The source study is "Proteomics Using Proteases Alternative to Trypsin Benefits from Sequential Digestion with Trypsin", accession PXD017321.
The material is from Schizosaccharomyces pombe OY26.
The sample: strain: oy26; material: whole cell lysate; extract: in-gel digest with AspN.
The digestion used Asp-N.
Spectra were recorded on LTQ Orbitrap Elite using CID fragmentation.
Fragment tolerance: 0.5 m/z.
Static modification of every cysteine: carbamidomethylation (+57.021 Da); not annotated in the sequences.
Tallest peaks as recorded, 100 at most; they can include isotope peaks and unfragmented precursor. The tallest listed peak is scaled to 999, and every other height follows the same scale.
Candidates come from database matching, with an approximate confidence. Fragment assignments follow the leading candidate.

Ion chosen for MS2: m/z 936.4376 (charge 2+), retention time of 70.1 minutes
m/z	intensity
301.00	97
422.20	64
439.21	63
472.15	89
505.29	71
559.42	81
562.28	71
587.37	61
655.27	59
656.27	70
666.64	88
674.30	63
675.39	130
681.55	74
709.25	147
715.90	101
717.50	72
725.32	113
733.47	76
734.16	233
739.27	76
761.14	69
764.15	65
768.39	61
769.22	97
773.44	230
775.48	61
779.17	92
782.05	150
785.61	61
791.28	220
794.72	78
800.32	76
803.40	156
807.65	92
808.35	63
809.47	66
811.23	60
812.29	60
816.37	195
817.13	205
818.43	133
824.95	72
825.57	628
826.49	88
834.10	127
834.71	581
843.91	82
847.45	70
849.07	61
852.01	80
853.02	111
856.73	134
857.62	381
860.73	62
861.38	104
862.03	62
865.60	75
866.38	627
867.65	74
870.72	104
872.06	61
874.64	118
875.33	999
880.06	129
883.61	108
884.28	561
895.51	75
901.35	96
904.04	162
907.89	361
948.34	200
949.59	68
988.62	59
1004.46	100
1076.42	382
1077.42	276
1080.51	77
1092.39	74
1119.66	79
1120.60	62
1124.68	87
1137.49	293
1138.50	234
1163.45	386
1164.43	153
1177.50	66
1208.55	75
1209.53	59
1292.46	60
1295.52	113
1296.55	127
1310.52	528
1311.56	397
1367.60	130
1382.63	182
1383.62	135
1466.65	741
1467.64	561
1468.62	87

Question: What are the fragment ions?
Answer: 505.29 (y5) | 562.28 (y6) | 709.25 (y7) | 1080.51 (y10) | 1137.49 (y11) | 1208.55 (y12) | 1295.52 (y13) | 1382.63 (y14) | 948.34 (b10) | 1076.42 (b11) | 1163.45 (b12) | 1310.52 (b13) | 1367.60 (b14) | 1466.65 (b15) | 472.15 (b5-H2O) | 1292.46 (b13-H2O) | 1077.42 (b11 13C) | 1138.50 (y11 13C) | 1164.43 (b12 13C) | 1209.53 (y12 13C) | 1311.56 (b13 13C) | 1383.62 (y14 13C) | 1467.64 (b15 13C)

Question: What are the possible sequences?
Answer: SSDSLSSAGRQSFGVNSVS - 99%

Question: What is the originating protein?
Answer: Protein sds23/moc1 (sds23, Q09826), residues 7 to 25.

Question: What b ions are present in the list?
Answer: b10, b11, b12, b13, b14 and b15.

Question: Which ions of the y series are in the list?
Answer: y5, y6, y7, y10, y11, y12, y13 and y14.